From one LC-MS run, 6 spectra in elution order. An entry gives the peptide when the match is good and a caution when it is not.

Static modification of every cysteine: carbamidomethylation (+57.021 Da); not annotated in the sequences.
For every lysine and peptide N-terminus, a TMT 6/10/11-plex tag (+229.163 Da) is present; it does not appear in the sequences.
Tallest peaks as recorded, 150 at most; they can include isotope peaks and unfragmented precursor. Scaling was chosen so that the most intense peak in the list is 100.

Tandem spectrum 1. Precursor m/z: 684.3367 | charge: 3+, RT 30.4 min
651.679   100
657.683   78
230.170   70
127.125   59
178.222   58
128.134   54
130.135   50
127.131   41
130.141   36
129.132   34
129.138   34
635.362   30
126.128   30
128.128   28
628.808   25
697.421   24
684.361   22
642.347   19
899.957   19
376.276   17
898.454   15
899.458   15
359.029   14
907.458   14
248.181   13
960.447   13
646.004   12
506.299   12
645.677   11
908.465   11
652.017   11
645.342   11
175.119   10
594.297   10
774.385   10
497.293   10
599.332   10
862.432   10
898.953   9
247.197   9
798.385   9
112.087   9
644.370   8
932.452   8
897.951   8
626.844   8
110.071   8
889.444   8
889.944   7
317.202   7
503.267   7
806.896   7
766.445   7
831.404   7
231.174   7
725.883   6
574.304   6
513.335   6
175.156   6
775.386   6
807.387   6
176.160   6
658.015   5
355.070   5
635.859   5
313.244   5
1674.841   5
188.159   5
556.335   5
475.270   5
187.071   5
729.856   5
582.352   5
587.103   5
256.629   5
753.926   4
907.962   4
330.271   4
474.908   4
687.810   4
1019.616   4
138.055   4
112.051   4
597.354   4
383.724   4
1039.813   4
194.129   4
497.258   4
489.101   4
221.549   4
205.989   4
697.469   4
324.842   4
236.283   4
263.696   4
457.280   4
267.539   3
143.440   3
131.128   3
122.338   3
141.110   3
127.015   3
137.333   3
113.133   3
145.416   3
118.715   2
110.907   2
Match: SGEAAEGEARS[Phospho]PSHK
Conf.: firm
Also possible: none in contention
Precursor mass error: -0.2 ppm; Bond coverage: 11 of 14; Measured neutral mass: 2049.988 Da; Stretches of unproven order: G2-E3, A9-R10, P12-S13
Peak assignments:
* 651.679 = p-98(3+)
* 230.170 = cleaved tag
* 127.125 = tag reporter
* 128.134 = tag reporter
* 130.135 = tag reporter
* 127.131 = tag reporter
* 130.141 = tag reporter
* 129.132 = tag reporter
* 129.138 = tag reporter
* 126.128 = tag reporter
* 128.128 = tag reporter
* 628.808 = b11-98(2+)
* 697.421 = y4
* 376.276 = y1
* 960.447 = b8
* 652.017 = p-98(3+)+i
* 645.342 = b5
* 594.297 = b10(2+)
* 774.385 = b6
* 497.293 = y7-98(2+)
* 112.087 = immonium R-17
* 932.452 = a8
* 110.071 = immonium H
* 317.202 = b1
* 503.267 = b3
* 766.445 = y5-98
* 831.404 = b7
* 231.174 = cleaved tag+i
* 725.883 = y12-98(2+)
* 574.304 = b4
* 513.335 = y2
* 775.386 = b6+i
* 475.270 = a3
* 582.352 = y3-18
* 383.724 = y5-98(2+)

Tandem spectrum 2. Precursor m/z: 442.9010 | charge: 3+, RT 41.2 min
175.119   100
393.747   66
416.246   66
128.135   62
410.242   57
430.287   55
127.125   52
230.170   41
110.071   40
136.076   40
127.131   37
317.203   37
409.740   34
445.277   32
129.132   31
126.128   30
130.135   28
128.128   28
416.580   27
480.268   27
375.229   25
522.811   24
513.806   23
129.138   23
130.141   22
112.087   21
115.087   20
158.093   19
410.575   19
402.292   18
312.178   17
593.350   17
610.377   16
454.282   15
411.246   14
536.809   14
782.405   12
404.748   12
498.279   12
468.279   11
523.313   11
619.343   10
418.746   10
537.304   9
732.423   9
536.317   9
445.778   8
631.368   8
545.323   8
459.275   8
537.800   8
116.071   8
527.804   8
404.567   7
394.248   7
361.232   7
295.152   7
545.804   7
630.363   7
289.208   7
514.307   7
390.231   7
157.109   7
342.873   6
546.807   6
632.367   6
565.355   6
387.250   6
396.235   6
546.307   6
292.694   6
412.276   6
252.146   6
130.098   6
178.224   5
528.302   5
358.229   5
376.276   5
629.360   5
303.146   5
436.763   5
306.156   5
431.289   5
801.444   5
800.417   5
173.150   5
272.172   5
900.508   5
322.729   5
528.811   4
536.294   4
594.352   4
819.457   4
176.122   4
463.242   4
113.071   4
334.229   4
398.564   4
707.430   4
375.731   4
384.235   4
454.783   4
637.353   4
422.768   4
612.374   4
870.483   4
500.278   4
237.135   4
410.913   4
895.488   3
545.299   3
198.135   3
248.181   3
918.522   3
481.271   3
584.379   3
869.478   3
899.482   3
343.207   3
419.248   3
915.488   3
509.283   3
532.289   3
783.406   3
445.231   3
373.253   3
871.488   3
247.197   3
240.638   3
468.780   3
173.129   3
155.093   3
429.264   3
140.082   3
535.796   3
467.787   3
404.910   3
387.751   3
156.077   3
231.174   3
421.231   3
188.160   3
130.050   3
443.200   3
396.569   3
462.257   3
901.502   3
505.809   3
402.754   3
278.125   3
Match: SIYRS[Phospho]VHR
Conf.: firm
Also possible: none in contention
Precursor mass error: +0.3 ppm; Bond coverage: 6 of 7; Measured neutral mass: 1325.681 Da; Stretches of unproven order: S5-V6
Peak assignments:
* 175.119 = y1
* 128.135 = tag reporter
* 410.242 = p-98(3+)
* 430.287 = b2
* 127.125 = tag reporter
* 230.170 = cleaved tag
* 110.071 = immonium H
* 136.076 = immonium Y
* 127.131 = tag reporter
* 317.203 = b1
* 409.740 = b5-98(2+)
* 129.132 = tag reporter
* 126.128 = tag reporter
* 130.135 = tag reporter
* 128.128 = tag reporter
* 480.268 = y4-98
* 375.229 = b4(2+)
* 129.138 = tag reporter
* 130.141 = tag reporter
* 112.087 = immonium R-17
* 158.093 = y1-17
* 410.575 = p-98(3+)+i
* 402.292 = a2
* 312.178 = y2
* 593.350 = b3
* 732.423 = b4-17
* 459.275 = b6-98(2+)
* 527.804 = b7-98(2+)
* 295.152 = y2-17
* 289.208 = a1
* 157.109 = y1-18
* 565.355 = a3
* 412.276 = b2-18
* 528.302 = b7-98(2+)+i
* 431.289 = b2+i
* 594.352 = b3+i
* 176.122 = y1+i
* 375.731 = b4(2+)+i
* 237.135 = VH internal
* 410.913 = p-98(3+)+2i
* 481.271 = y4-98+i
* 240.638 = y4-98(2+)
* 231.174 = cleaved tag+i

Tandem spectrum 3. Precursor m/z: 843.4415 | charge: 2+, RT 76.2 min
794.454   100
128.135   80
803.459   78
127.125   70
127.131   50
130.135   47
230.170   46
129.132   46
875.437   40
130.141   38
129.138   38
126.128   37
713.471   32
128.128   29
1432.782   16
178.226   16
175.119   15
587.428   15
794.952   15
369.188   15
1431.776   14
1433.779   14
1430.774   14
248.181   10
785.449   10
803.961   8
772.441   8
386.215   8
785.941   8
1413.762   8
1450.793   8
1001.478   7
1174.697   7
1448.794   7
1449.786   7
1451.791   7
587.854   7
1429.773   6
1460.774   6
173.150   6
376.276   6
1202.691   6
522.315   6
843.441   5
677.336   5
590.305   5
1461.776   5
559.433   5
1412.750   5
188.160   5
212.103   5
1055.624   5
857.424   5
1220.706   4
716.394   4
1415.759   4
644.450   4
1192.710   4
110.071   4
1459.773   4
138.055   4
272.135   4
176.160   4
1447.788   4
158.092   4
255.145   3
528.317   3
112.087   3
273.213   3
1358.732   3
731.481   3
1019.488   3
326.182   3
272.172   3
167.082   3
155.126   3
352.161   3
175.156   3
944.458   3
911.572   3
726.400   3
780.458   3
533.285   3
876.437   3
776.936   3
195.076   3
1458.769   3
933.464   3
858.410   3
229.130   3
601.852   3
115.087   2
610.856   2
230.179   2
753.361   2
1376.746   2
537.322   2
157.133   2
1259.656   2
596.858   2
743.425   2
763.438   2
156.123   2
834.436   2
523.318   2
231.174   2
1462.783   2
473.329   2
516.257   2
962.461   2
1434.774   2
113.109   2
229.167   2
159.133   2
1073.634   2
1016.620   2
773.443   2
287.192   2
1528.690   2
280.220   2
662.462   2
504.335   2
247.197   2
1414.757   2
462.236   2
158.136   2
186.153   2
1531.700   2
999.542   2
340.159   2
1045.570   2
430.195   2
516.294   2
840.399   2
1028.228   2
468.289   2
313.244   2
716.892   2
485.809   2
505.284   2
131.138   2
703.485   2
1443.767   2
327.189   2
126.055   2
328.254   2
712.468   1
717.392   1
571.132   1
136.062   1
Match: KGS[Phospho]PTSGFPNR
Conf.: firm
Also possible: none in contention
Precursor mass error: -1.1 ppm; Bond coverage: 8 of 10; Measured neutral mass: 1684.868 Da; Stretches of unproven order: P4-T5, P9-N10
Peak assignments:
* 794.454 = p-98(2+)
* 128.135 = tag reporter
* 127.125 = tag reporter
* 127.131 = tag reporter
* 130.135 = tag reporter
* 230.170 = cleaved tag
* 129.132 = tag reporter
* 875.437 = y8
* 130.141 = tag reporter
* 129.138 = tag reporter
* 126.128 = tag reporter
* 713.471 = b3-98
* 128.128 = tag reporter
* 175.119 = y1
* 587.428 = b1
* 794.952 = p-98(2+)+i
* 369.188 = y3-17
* 386.215 = y3
* 1001.478 = y10-98
* 1202.691 = b8-98
* 843.441 = p(2+)
* 677.336 = y6
* 590.305 = y5
* 559.433 = a1
* 212.103 = PN internal
* 1055.624 = b7-98
* 857.424 = y8-18
* 644.450 = b2
* 272.135 = y2-17
* 158.092 = y1-17
* 528.317 = b7-98(2+)
* 112.087 = immonium R-17
* 944.458 = y9-98
* 911.572 = b5-98
* 533.285 = y4
* 876.437 = y8+i
* 858.410 = y8-17
* 601.852 = b8-98(2+)
* 834.436 = p-18(2+)
* 231.174 = cleaved tag+i
* 516.257 = y4-17
* 131.138 = tag reporter

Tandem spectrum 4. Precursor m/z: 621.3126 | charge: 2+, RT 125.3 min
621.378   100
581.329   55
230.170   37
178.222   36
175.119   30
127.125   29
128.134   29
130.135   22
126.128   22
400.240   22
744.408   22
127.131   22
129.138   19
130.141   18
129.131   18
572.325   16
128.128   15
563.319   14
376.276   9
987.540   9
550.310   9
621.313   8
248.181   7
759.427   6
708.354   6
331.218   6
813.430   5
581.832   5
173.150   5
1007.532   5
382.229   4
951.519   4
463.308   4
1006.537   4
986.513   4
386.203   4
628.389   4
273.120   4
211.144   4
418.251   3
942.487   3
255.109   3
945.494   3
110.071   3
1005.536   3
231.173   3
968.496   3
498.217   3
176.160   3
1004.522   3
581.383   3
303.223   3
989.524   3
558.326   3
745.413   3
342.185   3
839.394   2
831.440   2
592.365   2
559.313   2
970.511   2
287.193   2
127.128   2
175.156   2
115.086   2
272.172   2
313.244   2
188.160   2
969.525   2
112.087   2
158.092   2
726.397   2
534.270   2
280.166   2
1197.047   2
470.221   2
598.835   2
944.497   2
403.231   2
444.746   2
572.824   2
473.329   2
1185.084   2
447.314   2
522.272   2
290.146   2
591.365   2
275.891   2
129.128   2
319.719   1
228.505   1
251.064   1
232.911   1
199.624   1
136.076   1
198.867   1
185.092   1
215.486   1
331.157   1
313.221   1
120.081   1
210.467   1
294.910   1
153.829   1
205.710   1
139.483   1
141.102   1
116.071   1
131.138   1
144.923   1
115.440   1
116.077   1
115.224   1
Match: TS[Phospho]PLMLDR
Conf.: firm
Also possible: none in contention
Precursor mass error: +1.4 ppm; Bond coverage: 6 of 7; Measured neutral mass: 1240.611 Da; Stretches of unproven order: P3-L4
Peak assignments:
* 230.170 = cleaved tag
* 175.119 = y1
* 127.125 = tag reporter
* 128.134 = tag reporter
* 130.135 = tag reporter
* 126.128 = tag reporter
* 400.240 = b2-98
* 744.408 = y6
* 127.131 = tag reporter
* 129.138 = tag reporter
* 130.141 = tag reporter
* 129.131 = tag reporter
* 572.325 = p-98(2+)
* 128.128 = tag reporter
* 621.313 = p(2+)
* 708.354 = b4
* 331.218 = b1
* 813.430 = y7-98
* 386.203 = y3-17
* 273.120 = y2-17
* 231.173 = cleaved tag+i
* 498.217 = b2
* 303.223 = a1
* 745.413 = y6+i
* 342.185 = PLM internal
* 839.394 = b5
* 127.128 = tag reporter
* 969.525 = b7-98
* 112.087 = immonium R-17
* 158.092 = y1-17
* 726.397 = y6-18
* 534.270 = y4
* 470.221 = a2
* 403.231 = y3
* 572.824 = p-98(2+)+i
* 290.146 = y2
* 129.128 = tag reporter
* 131.138 = tag reporter

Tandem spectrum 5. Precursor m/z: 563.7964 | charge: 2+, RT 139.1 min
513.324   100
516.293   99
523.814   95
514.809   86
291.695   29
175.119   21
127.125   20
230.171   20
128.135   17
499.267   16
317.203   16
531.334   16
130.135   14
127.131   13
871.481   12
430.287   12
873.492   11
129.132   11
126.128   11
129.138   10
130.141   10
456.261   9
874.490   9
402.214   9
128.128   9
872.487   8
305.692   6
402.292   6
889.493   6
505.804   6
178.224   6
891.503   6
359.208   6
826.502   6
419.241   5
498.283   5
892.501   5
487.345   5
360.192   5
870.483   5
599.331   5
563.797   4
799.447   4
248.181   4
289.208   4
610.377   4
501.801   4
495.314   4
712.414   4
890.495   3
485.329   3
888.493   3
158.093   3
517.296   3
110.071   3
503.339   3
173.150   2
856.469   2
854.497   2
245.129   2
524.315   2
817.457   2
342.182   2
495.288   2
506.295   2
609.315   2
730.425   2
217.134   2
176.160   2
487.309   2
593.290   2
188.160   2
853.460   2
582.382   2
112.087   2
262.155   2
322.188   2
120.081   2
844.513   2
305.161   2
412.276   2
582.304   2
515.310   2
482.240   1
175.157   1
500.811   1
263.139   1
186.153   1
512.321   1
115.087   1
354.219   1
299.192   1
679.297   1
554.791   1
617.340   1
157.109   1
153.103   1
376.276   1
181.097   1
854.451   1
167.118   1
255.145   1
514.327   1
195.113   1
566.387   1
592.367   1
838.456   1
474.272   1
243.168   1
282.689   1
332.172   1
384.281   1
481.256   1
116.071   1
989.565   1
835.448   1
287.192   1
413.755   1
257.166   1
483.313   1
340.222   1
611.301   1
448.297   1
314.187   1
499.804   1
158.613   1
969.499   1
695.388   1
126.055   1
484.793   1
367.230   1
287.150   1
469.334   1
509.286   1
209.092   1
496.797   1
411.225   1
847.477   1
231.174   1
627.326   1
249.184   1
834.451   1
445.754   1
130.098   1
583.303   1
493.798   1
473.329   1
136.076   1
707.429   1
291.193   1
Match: SLT[Phospho]PPFR
Conf.: firm
Also possible: none in contention
Precursor mass error: -0.4 ppm; Bond coverage: 6 of 6; Measured neutral mass: 1125.578 Da; Stretches of unproven order: none
Peak assignments:
* 513.324 = b3-98
* 516.293 = y4
* 514.809 = p-98(2+)
* 175.119 = y1
* 127.125 = tag reporter
* 230.171 = cleaved tag
* 128.135 = tag reporter
* 499.267 = y4-17
* 317.203 = b1
* 130.135 = tag reporter
* 127.131 = tag reporter
* 430.287 = b2
* 129.132 = tag reporter
* 126.128 = tag reporter
* 129.138 = tag reporter
* 130.141 = tag reporter
* 402.214 = y3-17
* 128.128 = tag reporter
* 402.292 = a2
* 419.241 = y3
* 498.283 = y4-18
* 599.331 = y5-98
* 563.797 = p(2+)
* 289.208 = a1
* 610.377 = b4-98
* 712.414 = y6-98
* 158.093 = y1-17
* 517.296 = y4+i
* 854.497 = b6-98
* 245.129 = PF internal
* 342.182 = PPF internal
* 217.134 = PF-28 internal
* 593.290 = b3-18
* 112.087 = immonium R-17
* 322.188 = y2
* 120.081 = immonium F
* 305.161 = y2-17
* 412.276 = b2-18
* 515.310 = p-98(2+)+i
* 679.297 = y5-18
* 554.791 = p-18(2+)
* 157.109 = y1-18
* 167.118 = PP-28 internal
* 514.327 = b3-98+i
* 195.113 = PP internal
* 611.301 = b3
* 231.174 = cleaved tag+i
* 707.429 = b5-98

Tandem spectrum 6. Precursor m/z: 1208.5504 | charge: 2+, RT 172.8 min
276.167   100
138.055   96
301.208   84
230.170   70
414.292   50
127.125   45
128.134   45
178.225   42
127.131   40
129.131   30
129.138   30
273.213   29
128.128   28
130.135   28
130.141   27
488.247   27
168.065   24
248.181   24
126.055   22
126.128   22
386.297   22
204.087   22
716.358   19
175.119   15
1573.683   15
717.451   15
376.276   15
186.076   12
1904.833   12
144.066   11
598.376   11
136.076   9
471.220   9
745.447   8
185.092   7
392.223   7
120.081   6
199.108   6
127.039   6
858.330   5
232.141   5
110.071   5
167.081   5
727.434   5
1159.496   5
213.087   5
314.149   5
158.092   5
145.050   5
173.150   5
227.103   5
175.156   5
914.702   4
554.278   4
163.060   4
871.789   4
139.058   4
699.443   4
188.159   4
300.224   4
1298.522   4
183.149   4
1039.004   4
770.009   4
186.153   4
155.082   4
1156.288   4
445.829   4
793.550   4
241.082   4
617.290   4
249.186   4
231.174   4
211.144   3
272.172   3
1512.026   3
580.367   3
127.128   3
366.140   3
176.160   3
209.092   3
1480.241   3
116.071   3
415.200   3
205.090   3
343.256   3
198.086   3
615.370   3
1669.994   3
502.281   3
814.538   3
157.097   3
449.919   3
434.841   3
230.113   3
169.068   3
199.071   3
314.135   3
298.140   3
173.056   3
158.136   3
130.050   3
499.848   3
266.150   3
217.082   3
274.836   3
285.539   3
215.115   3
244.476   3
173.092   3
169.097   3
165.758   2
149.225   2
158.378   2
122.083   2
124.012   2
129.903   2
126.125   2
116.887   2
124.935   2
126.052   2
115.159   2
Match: ALPSFPTSECVS[Phospho]DVEPDTR
Conf.: fair
Also possible: ALPSFPTS[Phospho]ECVSDVEPDTR [speculative]; ALPSFPT[Phospho]SECVSDVEPDTR [speculative]
Measured neutral mass: 2415.086 Da
Peak assignments (best match):
* 276.167 = y2
* 301.208 = b1
* 230.170 = cleaved tag
* 414.292 = b2
* 127.125 = tag reporter
* 128.134 = tag reporter
* 127.131 = tag reporter
* 129.131 = tag reporter
* 129.138 = tag reporter
* 273.213 = a1
* 128.128 = tag reporter
* 130.135 = tag reporter
* 130.141 = tag reporter
* 488.247 = y4
* 126.128 = tag reporter
* 386.297 = a2
* 716.358 = y6
* 175.119 = y1
* 1573.683 = y14-98
* 717.451 = a5
* 1904.833 = y17-98
* 598.376 = b4
* 471.220 = y4-17
* 745.447 = b5
* 185.092 = PS internal
* 120.081 = immonium F
* 199.108 = PT internal
* 167.081 = PS-18 internal
* 727.434 = b5-18
* 1159.496 = y10-98
* 213.087 = PD internal
* 158.092 = y1-17
* 227.103 = EP internal
* 183.149 = LP-28 internal
* 617.290 = y5
* 231.174 = cleaved tag+i
* 211.144 = LP internal
* 580.367 = b4-18
* 127.128 = tag reporter
* 209.092 = EP-18 internal
* 157.097 = PS-28 internal
* 199.071 = SE-18 internal
* 314.135 = PDT internal
* 217.082 = SE internal
* 126.125 = tag reporter

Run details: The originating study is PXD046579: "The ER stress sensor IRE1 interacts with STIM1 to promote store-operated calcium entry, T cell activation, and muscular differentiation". The sample analysed here came from Mus musculus. Sample details: strain: mouse embryonic fibroblasts; material: cells; medium: 25 mM glucose medium; extract: Fe-NTA phosphopeptide enrichment; mixed genotypes: IRE1 knockout and IRE1 knockout with IRE1-HA re-expression. Cleaved with trypsin. Acquisition: HCD on Orbitrap Fusion Lumos.